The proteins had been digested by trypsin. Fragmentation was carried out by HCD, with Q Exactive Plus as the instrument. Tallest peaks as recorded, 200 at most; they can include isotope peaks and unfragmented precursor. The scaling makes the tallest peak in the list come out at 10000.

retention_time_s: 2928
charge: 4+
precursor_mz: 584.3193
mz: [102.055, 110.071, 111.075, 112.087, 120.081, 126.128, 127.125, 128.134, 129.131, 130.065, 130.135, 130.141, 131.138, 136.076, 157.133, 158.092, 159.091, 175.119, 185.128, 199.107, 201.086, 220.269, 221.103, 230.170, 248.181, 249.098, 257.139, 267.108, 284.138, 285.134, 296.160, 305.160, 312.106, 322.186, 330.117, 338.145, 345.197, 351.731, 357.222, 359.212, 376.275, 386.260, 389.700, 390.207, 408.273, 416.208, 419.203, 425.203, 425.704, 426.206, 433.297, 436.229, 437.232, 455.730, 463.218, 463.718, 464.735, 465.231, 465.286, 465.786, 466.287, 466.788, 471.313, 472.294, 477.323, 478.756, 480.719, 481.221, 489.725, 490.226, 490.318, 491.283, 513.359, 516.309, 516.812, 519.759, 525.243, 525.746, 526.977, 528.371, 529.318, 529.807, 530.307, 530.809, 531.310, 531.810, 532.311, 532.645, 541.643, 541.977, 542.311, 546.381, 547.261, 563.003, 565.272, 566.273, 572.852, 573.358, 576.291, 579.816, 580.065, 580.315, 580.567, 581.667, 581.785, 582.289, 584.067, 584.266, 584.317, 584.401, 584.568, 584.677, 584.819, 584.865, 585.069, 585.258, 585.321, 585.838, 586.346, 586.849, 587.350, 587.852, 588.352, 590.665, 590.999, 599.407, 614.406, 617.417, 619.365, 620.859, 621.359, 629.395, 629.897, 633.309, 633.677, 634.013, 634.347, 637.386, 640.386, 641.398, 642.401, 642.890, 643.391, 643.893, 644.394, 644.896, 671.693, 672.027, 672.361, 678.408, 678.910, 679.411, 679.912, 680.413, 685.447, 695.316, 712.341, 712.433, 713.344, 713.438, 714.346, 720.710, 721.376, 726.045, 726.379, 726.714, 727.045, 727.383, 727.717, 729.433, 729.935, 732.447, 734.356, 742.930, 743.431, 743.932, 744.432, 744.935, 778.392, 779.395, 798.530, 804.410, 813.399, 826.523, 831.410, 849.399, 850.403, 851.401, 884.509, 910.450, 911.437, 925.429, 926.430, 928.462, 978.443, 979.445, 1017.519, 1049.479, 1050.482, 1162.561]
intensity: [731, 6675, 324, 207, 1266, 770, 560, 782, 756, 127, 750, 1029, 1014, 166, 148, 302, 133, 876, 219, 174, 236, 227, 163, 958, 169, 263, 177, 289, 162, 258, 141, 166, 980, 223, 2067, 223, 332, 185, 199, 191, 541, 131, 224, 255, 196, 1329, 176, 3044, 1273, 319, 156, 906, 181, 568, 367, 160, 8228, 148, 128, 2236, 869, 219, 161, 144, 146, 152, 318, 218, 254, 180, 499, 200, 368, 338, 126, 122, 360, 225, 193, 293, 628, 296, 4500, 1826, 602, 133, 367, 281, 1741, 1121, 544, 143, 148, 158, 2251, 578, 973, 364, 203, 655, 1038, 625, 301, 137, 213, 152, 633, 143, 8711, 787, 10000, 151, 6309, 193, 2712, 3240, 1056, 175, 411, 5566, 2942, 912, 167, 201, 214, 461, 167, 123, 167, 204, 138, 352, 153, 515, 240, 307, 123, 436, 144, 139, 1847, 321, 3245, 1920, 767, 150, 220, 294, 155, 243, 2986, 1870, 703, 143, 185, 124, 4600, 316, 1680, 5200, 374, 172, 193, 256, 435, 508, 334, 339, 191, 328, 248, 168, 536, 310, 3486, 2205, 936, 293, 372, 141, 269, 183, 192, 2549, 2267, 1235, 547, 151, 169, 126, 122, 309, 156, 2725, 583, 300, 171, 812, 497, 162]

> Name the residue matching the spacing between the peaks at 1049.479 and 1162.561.
Delta = 113.082; match: leucine or isoleucine (L/I) (residue mass 113.084).

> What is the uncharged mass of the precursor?
(m/z − 1.00728) × 4 = 2333.248 Da.

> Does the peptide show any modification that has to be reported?
Yes, the following: a TMT 6/10/11-plex tag on the N-terminus and a TMT 6/10/11-plex tag on K2.

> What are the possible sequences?
[TMT6plex]-DK[TMT6plex]LDEIIAEHFENFR
Probability: 99%
Competing matches: none

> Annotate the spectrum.
- 102.055: immonium E
- 110.071: immonium H
- 111.075: immonium H isotope
- 112.087: immonium R-NH3
- 120.081: immonium F
- 126.128: reporter
- 127.125: reporter
- 128.134: reporter
- 129.131: reporter
- 130.135: reporter
- 130.141: reporter
- 131.138: reporter
- 157.133: int(IA-CO)
- 158.092: y1-NH3
- 175.119: y1
- 185.128: int(IA)
- 201.086: int(AE)
- 230.170: intact tag
- 249.098: int(EH-H2O)
- 257.139: int(HF-CO)
- 267.108: int(EH)
- 285.134: int(HF)
- 305.160: y2-NH3
- 322.186: y2
- 338.145: int(AEH)
- 345.197: b1
- 351.731: b2++
- 408.273: b3++
- 419.203: y3-NH3
- 425.203: y6++
- 425.704: y6++ isotope
- 426.206: y6++ 2nd isotope
- 436.229: y3
- 437.232: y3 isotope
- 465.786: b4++
- 466.287: b4++ isotope
- 466.788: b4++ 2nd isotope
- 480.719: y7-H2O++
- 481.221: y7-H2O++ isotope
- 489.725: y7++
- 490.226: y7++ isotope
- 525.243: y8++
- 525.746: y8++ isotope
- 530.307: b5++
- 530.809: b5++ isotope
- 531.310: b5++ 2nd isotope
- 531.810: b5++ 3rd isotope
- 541.643: b10+++
- 541.977: b10+++ isotope
- 542.311: b10+++ 2nd isotope
- 547.261: y4-H2O
- 565.272: y4
- 566.273: y4 isotope
- 579.816: prec-H2O++++
- 580.065: prec-NH3++++
- 580.315: prec-NH3++++ isotope
- 580.567: prec-NH3++++ 2nd isotope
- 581.785: y9++
- 582.289: y9++ isotope
- 584.317: prec++++
- 584.568: prec++++ isotope
- 584.819: prec++++ 2nd isotope
- 585.069: prec++++ 3rd isotope
- 586.849: b6++
- 587.350: b6++ isotope
- 587.852: b6++ 2nd isotope
- 588.352: b6++ 3rd isotope
- 590.665: b11+++
- 590.999: b11+++ isotope
- 633.677: b12+++
- 634.013: b12+++ isotope
- 634.347: b12+++ 2nd isotope
- 643.391: b7++
- 643.893: b7++ isotope
- 644.394: b7++ 2nd isotope
- 644.896: b7++ 3rd isotope
- 671.693: b13+++
- 672.027: b13+++ isotope
- 672.361: b13+++ 2nd isotope
- 678.910: b8++
- 679.411: b8++ isotope
- 679.912: b8++ 2nd isotope
- 680.413: b8++ 3rd isotope
- 695.316: y5-NH3
- 712.341: y5
- 713.344: y5 isotope
- 714.346: y5 2nd isotope
- 720.710: b14+++
- 743.431: b9++
- 743.932: b9++ isotope
- 744.432: b9++ 2nd isotope
- 744.935: b9++ 3rd isotope
- 849.399: y6
- 850.403: y6 isotope
- 851.401: y6 2nd isotope
- 978.443: y7
- 979.445: y7 isotope
- 1049.479: y8
- 1050.482: y8 isotope
- 1162.561: y9
Likely interfering peptide: [TMT6plex]-DAISGMVGGVFGGK[TMT6plex] [z=3] - y1 376.275, y2 433.297, y3 490.318, b3 529.318, y4 637.386, b6 804.410, b9 1017.519